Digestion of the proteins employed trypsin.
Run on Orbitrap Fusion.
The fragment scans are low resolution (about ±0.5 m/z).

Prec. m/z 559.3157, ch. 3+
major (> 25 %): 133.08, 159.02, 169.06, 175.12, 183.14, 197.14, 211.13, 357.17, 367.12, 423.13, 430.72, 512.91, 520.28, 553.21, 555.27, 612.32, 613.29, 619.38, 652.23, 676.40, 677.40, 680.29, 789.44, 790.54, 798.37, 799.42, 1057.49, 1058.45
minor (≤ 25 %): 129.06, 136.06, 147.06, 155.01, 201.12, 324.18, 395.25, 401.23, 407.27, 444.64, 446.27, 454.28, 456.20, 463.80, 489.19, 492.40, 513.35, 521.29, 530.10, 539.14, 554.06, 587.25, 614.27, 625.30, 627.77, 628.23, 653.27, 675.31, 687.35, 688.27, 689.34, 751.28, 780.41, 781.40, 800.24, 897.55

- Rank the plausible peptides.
  VPLLPVC(cam)VWGTHAVK [0.99]

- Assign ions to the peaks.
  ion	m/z
y1-H2O	129.06
y1	147.06
imm W	159.02
a2	169.06
b2	197.14
a4	395.25
b4	423.13
b8-H2O^2+	430.72
y4	454.28
b5	520.28
y5	555.27
y6	612.32
b6	619.38
y11^2+	627.77
b12^2+	680.29
y7-NH3	781.40
y7	798.37
y7 isotope	799.42
y8	897.55
y9	1057.49

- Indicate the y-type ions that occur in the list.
  y1, y4, y5, y6, y7, y8, y9 and y11.

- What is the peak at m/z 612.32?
  Peak at m/z 612.32, assigned y6: the last 6 residues (GTHAVK), charge 1+.